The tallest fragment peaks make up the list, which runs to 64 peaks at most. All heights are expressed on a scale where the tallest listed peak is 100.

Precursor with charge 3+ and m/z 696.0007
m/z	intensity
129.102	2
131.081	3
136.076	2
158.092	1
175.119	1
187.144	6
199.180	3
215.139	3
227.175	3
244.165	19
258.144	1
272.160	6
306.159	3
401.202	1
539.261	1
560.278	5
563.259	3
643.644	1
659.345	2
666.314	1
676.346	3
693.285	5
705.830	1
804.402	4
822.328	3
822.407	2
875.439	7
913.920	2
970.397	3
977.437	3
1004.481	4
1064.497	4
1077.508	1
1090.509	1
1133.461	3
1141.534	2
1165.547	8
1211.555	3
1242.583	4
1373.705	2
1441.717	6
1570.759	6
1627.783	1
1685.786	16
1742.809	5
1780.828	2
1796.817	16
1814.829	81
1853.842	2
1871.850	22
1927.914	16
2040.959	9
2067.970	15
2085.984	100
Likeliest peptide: (+57.02)-TLEDEAKTHEAQIQEMR (0.55) / TLE(+57.02)DEAKTHEAQIQEMR (0.25)
The doubt is over which residue is modified.
Marked peaks (best match): {"131.081": "a1+", "158.092": "y1-NH3+", "175.119": "y1+", "244.165": "a2+", "272.160": "b2+", "306.159": "y2+", "401.202": "b3+", "563.259": "y4+", "676.346": "y5+", "705.830": "b12++", "804.402": "y6+", "875.439": "y7+", "1004.481": "y8+", "1064.497": "b9-H2O+", "1141.534": "y9+", "1211.555": "b10+", "1242.583": "y10+", "1441.717": "y12+", "1570.759": "y13+", "1685.786": "y14+", "1780.828": "b15+", "1796.817": "y15-H2O+", "1814.829": "y15+", "1927.914": "y16+", "2085.984": "precursor+"}

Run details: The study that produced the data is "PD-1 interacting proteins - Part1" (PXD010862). This one is from Mus musculus. The sample: material: CD4+ effector T cells; extract: Strep-Tactin affinity purification of PD-1 complexes. Protein digestion was performed with trypsin. Data acquired on Orbitrap Fusion Lumos. These are deconvoluted peaks, so an ion of higher charge, the precursor included, can appear at its 1+ m/z.